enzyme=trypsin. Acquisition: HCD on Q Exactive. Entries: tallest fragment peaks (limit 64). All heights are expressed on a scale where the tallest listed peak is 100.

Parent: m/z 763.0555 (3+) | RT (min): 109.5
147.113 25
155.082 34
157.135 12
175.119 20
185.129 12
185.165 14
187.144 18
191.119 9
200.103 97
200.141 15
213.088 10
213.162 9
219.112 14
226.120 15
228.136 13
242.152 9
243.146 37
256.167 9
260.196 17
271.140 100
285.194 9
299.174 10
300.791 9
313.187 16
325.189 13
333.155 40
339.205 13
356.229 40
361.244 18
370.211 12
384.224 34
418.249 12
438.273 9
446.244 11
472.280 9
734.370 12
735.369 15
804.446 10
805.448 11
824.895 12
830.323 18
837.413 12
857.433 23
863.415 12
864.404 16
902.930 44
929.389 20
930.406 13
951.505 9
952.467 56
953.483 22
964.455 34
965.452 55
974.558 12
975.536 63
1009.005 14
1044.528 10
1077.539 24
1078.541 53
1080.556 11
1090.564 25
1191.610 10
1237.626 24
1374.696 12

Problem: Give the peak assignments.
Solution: y1 +K 147.113, y2 +I 260.196, y3 +T 361.244, y9 975.536, y10 +D 1090.564, y11 +F 1237.626, y12 +H 1374.696, y14++ +NC(+57.02) 824.895, y16++ +GV 902.930, y17++ +V 952.467, y18++ +I 1009.005, y19++ +A 1044.528, b3 +AGA 200.103, b4 +A 271.140, b5 +I 384.224, y4-H2O 472.280, a4 243.146, a5 356.229, internal AI-CO 157.135, internal AI 185.129, internal IV-CO 185.165, internal DP 213.088, internal IV 213.162, internal AAI 256.167, internal GAAI 313.187, internal VGVN 370.211

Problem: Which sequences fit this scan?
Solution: AGAAIVGVNC(+57.02)HFDPSTSLQ(+0.98)TIK
Reliability: 95%

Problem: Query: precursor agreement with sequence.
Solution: With a calculated m/z of 763.0511, the error comes to +5.8 ppm.